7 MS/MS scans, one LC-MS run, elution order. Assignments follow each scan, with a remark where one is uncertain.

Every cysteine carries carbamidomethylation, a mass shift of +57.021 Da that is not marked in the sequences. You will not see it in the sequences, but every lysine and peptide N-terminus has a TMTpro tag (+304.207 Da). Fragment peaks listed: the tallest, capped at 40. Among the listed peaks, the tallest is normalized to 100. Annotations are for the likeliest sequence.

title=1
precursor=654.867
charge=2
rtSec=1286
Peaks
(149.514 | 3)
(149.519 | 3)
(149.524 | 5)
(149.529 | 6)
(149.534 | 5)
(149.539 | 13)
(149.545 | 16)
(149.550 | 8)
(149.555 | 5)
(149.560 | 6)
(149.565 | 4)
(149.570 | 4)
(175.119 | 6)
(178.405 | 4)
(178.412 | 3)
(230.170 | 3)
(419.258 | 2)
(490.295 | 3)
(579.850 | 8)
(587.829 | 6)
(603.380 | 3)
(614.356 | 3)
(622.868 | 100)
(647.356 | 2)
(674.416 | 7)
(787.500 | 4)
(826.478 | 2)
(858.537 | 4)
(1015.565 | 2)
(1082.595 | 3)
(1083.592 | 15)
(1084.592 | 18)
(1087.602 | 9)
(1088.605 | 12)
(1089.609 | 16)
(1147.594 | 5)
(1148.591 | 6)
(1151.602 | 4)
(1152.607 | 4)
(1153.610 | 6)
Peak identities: y1 +R (175.119); b1 +N (419.258); b2 +A (490.295); b3 +L (603.380); b4 +A (674.416); b5 +L (787.500); b6 +A (858.537); y8-CH4SO (826.478); precursor-CH4SO++ (622.868)
Candidate peptides: {"NALALAM[Oxidation]ER": "very likely, 90%"}

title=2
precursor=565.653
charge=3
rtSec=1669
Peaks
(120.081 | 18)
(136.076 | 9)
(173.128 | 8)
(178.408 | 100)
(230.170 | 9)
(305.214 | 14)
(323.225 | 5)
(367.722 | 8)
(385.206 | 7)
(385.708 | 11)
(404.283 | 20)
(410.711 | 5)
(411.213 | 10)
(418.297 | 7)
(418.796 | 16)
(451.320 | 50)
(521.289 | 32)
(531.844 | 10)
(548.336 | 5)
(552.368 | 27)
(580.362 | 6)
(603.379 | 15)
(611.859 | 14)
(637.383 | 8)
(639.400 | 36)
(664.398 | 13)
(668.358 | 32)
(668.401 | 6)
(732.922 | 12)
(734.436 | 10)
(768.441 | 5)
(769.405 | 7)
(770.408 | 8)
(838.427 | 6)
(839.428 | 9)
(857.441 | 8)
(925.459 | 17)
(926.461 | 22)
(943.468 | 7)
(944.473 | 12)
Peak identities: y1 +K (451.320); y2 +T (552.368); y3 +S (639.400); b2 +SE (521.289); b3 +F (668.358); b4 +T (769.405); b6 +SS (943.468); b5-H2O (838.427); b6-H2O (925.459); F immonium (120.081); cleaved tag (305.214)
Candidate peptides: {"SEFTSSLSTK": "near certain, 99%"}

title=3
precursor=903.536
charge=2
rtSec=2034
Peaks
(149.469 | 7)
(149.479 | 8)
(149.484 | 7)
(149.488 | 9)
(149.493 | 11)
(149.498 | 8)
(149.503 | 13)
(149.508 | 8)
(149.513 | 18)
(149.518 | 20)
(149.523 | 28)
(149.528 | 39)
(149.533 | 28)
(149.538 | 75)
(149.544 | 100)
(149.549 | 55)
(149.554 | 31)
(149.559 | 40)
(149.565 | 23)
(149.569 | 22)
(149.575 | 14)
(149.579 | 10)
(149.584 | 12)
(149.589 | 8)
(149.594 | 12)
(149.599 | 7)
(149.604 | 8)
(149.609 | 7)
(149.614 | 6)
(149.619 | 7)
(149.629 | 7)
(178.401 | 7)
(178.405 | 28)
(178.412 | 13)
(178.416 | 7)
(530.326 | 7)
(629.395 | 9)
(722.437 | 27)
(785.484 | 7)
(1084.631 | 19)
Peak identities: y4 (722.437); b2 +PQ (530.326); b3 +V (629.395); b5 +GV (785.484); b8 +IAD (1084.631)
Candidate peptides: {"PQVGVIADPSSK": "toss-up, 55%"}

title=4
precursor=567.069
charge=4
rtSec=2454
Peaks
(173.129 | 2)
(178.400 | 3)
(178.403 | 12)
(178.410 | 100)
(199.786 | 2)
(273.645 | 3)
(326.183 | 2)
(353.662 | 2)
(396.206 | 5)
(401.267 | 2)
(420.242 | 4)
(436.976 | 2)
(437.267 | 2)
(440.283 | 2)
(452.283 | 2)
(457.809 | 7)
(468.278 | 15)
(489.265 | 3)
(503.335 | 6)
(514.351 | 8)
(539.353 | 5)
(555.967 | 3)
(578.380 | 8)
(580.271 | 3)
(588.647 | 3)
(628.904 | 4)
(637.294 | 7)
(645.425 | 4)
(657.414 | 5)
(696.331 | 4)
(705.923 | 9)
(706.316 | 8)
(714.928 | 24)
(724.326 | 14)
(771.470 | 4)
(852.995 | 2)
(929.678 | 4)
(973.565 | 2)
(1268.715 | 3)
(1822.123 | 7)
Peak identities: y3 +PPK (645.425); y4++ +R (401.267); y5++ +L (457.809); y6++ +I (514.351); y7++ +Q (578.380); y8++ +T (628.904); y9++ +G (657.414); y10++ +N[Deamidated] (714.928); y11++ +L (771.470); b1 +D (420.242); b2 +C (580.271); b3 +G (637.294); b4 +S (724.326); y10-H2O++ (705.923); b4-H2O (706.316); a4 (696.331)
Candidate peptides: {"DCGSLN[Deamidated]GTQILRPPK": "very likely, 90%"}

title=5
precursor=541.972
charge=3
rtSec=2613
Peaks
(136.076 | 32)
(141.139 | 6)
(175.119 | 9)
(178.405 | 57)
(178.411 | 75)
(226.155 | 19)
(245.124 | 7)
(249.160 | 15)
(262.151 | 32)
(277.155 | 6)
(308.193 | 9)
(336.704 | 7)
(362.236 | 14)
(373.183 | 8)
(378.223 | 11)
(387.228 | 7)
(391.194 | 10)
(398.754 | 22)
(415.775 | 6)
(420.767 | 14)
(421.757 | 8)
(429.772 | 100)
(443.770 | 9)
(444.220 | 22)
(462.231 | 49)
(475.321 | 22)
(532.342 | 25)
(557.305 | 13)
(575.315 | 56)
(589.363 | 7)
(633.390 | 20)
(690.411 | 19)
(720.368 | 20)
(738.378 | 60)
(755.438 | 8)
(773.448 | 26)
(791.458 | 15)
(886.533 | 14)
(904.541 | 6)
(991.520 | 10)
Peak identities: y1 +R (175.119); y2 +S (262.151); y3 +E (391.194); y4 +A (462.231); y5 +I (575.315); y6 +Y (738.378); y9 +GT[Dehydrated]L (991.520); b1 +G (362.236); b2 +L (475.321); b3 +G (532.342); b4 +T (633.390); b5 +G (690.411); b6 +T[Dehydrated] (773.448); b7 +L (886.533); y2-NH3 (245.124); y3-H2O (373.183); y4-H2O (444.220); y5-H2O (557.305); y6-H2O (720.368); b6-H2O (755.438); internal LY-CO (249.160); internal LY (277.155); Y immonium (136.076)
Candidate peptides: {"GLGTGT[Dehydrated]LYIAESR": "very likely, 85%"}

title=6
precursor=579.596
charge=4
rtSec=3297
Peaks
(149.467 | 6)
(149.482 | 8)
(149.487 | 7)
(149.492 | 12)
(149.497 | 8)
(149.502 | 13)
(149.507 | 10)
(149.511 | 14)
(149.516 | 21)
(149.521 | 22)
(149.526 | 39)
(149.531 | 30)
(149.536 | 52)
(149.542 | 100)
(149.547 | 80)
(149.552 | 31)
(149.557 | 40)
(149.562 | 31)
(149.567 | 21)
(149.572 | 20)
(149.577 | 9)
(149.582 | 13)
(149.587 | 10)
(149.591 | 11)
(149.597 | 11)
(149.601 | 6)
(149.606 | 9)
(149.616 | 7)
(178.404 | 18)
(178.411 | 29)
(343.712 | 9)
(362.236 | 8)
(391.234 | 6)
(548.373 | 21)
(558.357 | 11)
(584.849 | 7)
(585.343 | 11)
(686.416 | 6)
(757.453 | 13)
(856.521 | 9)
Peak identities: y2 +PK (548.373); y8++ (584.849); b1 +G (362.236); b3 +PV (558.357); b4 +Q (686.416); b5 +A (757.453); b6 +V (856.521)
Candidate peptides: {"GPVQAVPPPPPVPTEPK": "very likely, 90%"}

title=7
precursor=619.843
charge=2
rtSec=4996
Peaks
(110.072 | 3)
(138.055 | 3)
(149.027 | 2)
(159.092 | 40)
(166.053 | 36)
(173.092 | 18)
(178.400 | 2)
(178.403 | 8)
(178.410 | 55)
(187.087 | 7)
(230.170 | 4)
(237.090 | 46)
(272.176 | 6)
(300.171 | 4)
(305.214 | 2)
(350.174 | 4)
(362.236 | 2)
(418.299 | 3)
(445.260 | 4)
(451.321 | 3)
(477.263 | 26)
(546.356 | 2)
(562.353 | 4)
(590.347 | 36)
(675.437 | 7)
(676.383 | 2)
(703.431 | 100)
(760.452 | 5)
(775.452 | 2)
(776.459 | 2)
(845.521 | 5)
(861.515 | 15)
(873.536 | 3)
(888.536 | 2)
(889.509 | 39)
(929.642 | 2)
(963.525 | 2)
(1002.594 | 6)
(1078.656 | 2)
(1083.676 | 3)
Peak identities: y1 +M[Oxidation] (166.053); y2 +A (237.090); y3 +I (350.174); b1 +G (362.236); b2 +D (477.263); b3 +I (590.347); b4 +L (703.431); b5 +W (889.509); b6 +I (1002.594); y2-CH4SO (173.092); a3 (562.353); a4 (675.437); a5 (861.515); internal LW-CO (272.176); internal LW (300.171); W immonium (159.092); cleaved tag (305.214)
Candidate peptides: {"GDILWIAM[Oxidation]": "near certain, 99%"}

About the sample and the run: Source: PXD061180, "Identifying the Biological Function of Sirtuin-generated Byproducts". Taxon: Homo sapiens. Recorded for this sample: strain: HCT116; material: cell lysate; extract: soluble fraction after 48-58 °C heat gradient; multiplexed treatments: water control, O-acetyl-ADP-ribose, ADP-ribose, nicotinamide, NAD, AMP (1 mM each). Protease used: trypsin. Fragmentation was carried out by HCD, with Orbitrap Fusion Lumos as the instrument.